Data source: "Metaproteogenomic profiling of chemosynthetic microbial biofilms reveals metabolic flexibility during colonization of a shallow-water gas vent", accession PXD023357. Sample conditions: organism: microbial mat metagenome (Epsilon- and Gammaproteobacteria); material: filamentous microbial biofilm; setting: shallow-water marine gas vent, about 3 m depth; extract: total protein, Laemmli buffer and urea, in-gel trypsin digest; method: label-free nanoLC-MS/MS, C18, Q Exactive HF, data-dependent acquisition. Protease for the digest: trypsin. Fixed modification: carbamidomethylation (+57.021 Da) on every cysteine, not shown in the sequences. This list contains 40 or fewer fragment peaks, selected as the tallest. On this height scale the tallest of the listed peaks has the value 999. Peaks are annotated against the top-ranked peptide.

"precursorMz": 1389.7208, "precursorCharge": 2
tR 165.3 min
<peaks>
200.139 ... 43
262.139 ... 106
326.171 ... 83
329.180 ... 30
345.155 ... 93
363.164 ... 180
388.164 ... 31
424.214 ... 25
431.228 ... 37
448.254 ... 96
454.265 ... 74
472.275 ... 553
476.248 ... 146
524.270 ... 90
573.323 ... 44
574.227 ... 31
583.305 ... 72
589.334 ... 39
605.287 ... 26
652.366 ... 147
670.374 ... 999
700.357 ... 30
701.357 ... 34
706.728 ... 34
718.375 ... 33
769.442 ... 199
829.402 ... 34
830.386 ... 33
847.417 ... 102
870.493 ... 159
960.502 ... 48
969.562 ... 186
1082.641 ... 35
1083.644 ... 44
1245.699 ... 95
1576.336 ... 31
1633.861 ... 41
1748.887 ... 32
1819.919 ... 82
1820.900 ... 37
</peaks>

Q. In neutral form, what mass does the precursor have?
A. It is 2777.427 Da, since (m/z − 1.00728) × 2 gives that value.

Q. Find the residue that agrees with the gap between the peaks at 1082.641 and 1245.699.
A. Between the peaks lies a gap of 163.058, matching tyrosine (Y), for which the residue mass is 163.063.

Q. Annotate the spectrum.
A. y2 +DK = 262.139 | y4 +PI = 472.275 | y5 +T = 573.323 | y6 +P = 670.374 | y7 +V = 769.442 | y8 +T = 870.493 | y9 +V = 969.562 | y10 +I = 1082.641 | y11 +Y = 1245.699 | b3 +FTN = 363.164 | b4 +L = 476.248 | b5 +L = 589.334 | b6 +E = 718.375 | b7 +E = 847.417 | b8 +I = 960.502 | y4-H2O = 454.265 | y6-H2O = 652.366 | b3-H2O = 345.155 | b6-H2O = 700.357 | b7-H2O = 829.402 | b7-NH3 = 830.386 | a4 = 448.254 | int. PID = 326.171 | int. TNL = 329.180 | int. CNI = 388.164 | int. PTPID = 524.270 | y10 M+1 = 1083.644

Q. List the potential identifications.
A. FTNLLEEIADCNIYIVTVPTPIDK 99%

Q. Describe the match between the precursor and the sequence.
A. Using the theoretical m/z of 1389.7171, one obtains an error of +2.6 ppm.